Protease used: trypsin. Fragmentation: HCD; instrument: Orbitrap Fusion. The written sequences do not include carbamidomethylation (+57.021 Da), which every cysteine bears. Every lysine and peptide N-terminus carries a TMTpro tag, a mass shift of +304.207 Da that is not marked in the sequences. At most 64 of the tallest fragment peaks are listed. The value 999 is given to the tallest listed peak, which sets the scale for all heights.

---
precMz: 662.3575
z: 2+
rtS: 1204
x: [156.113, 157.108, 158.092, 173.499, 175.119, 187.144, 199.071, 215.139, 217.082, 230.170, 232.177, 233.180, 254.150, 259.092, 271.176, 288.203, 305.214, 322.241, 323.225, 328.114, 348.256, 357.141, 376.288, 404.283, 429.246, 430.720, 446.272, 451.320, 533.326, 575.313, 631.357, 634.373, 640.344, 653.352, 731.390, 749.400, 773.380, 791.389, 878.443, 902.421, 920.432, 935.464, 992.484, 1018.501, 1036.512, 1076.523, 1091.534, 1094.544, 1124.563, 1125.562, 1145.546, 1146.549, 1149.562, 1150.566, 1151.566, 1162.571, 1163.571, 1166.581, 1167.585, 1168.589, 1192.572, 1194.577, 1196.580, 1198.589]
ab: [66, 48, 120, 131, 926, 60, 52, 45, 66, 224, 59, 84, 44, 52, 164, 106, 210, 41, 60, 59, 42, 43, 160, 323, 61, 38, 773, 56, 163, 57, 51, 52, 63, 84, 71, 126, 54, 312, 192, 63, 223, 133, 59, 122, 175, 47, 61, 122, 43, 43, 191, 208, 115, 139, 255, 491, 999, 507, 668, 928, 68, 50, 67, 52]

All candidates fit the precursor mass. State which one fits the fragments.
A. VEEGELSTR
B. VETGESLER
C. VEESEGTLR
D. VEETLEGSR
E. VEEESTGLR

(C)
For the b and y ions, the match counts are 5 for A, 6 for B, 12 for C, 5 for D and 9 for E.

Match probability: 99%
Annotated peaks:
175.119  y1
446.272  y4
404.283  b1
791.389  y7
920.432  y8
305.214  whole tag
878.443  b5
1036.512  b7
271.176  y2-17
533.326  b2
376.288  a1
935.464  b6
749.400  b4
1018.501  b7-18
158.092  y1-17
288.203  y2
653.352  p-18(2+)
731.390  b4-18
902.421  y8-18
429.246  y4-17
575.313  y5
773.380  y7-18
634.373  a3
157.108  y1-18